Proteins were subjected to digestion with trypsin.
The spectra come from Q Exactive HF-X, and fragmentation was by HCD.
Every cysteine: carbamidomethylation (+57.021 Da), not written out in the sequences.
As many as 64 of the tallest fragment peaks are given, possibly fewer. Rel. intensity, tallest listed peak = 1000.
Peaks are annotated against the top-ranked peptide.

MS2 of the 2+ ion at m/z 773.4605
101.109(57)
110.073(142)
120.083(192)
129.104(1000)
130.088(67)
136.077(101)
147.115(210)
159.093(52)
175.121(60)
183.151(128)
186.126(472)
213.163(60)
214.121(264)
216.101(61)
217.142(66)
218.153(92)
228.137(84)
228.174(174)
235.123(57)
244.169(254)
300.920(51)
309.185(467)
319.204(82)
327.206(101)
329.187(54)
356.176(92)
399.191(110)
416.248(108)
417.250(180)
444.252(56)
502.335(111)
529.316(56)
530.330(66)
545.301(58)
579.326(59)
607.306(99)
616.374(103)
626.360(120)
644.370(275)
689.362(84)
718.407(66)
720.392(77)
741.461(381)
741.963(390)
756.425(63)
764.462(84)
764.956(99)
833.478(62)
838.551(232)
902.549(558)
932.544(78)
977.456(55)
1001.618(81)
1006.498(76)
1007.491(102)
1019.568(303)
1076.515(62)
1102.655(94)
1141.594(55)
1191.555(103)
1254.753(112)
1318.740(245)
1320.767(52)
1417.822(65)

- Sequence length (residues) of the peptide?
  14 residues.

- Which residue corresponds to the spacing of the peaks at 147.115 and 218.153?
  The gap amounts to 71.038; the matching residue is alanine (A) at residue mass 71.037.

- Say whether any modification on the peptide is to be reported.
  Yes, namely oxidation on M10.

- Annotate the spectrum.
  y1 +K at 147.115, y2 +A at 218.153, y3 +T at 319.204, y5 +M[+15.9949]L at 579.326, y8 +PII at 902.549, y9 +V at 1001.618, y12 +SET at 1318.740, y13 +V at 1417.822, b2 +KV at 228.174, b4 +SE at 444.252, b5 +T at 545.301, b6 +V at 644.370, y1-H2O at 129.104, y1-NH3 at 130.088, y8-CH4SO at 838.551, y12-CH4SO at 1254.753, b6-H2O at 626.360, a1 at 101.109, a6 at 616.374, prec-CH4SO^2+ at 741.461, prec-H2O^2+ at 764.462, prec-CH4SO^2+ iso1 at 741.963

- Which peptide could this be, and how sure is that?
  KVSETVPIIM[+15.9949]LTAK
Probability correct: 99%

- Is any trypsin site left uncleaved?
  1 missed: after K1.

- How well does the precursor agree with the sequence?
  The calculated m/z is 773.4497, so the error is +14.0 ppm.

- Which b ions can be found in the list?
  b2, b4, b5 and b6.